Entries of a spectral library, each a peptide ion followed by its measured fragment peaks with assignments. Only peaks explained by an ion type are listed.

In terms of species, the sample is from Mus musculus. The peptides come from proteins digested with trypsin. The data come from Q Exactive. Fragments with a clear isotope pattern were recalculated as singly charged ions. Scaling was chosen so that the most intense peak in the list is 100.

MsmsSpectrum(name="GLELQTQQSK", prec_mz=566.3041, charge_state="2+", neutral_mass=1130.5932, MZ=[591.306, 345.176, 344.191, 300.155, 243.135, 242.151, 234.146, 230.113, 225.122, 216.135, 215.139, 171.113, 147.113, 143.118, 129.102, 102.055, 101.071, 86.097, 84.081, 84.045], height=[7, 4, 4, 11, 3, 7, 6, 3, 4, 2, 9, 41, 13, 100, 10, 20, 17, 81, 20, 15], label=["y(5)", "y(3)-NH3", "y(3)-H2O", "b(3)", "int(LE)", "int(LQ)", "y(2)", "int(QT)", "int(LE-H2O)", "y(2)-H2O", "int(LE-CO)", "b(2)", "y(1)", "a(2)", "y(1)-H2O", "immonium E", "immonium Q", "immonium L/I", "immonium K-NH3", "immonium E-H2O"])
Assignment confidence: 0.99